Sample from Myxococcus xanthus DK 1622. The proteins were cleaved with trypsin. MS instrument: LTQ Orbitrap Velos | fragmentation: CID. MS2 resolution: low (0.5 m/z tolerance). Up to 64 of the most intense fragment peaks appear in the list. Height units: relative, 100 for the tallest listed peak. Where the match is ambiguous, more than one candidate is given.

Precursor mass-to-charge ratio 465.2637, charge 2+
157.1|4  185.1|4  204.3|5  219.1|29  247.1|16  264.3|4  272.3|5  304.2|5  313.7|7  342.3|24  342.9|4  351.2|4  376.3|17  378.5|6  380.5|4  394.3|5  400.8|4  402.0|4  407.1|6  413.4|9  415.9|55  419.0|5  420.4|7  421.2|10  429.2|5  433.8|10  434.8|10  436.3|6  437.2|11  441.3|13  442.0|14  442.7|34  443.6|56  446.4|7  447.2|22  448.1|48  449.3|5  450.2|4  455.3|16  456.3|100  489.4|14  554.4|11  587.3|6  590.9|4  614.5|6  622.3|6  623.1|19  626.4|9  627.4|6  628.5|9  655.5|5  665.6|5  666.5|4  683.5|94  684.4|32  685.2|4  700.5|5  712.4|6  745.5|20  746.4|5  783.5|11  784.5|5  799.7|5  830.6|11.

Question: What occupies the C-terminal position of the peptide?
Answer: K (lysine).

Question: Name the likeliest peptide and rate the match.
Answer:
#1 VFGHITQK - 99%

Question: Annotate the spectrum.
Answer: 376.3 is y3; 489.4 is y4; 626.4 is y5; 313.7 is y5(2+); 683.5 is y6; 342.3 is y6(2+); 830.6 is y7; 415.9 is y7(2+); 247.1 is b2; 304.2 is b3; 441.3 is b4; 554.4 is b5; 655.5 is b6; 783.5 is b7; 219.1 is a2; 456.3 is precursor-18(2+); 684.4 is y6 13C; 784.5 is b7 13C

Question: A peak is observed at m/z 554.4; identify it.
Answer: Peak m/z 554.4 -> b5: the first 5 residues (VFGHI), charge 1+.

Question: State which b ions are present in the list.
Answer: b2, b3, b4, b5, b6 and b7.

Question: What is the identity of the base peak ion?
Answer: mz=456.3; ion=precursor-18(2+); description=the whole peptide after loss of water

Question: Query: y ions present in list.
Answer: y3, y4, y5, y6 and y7.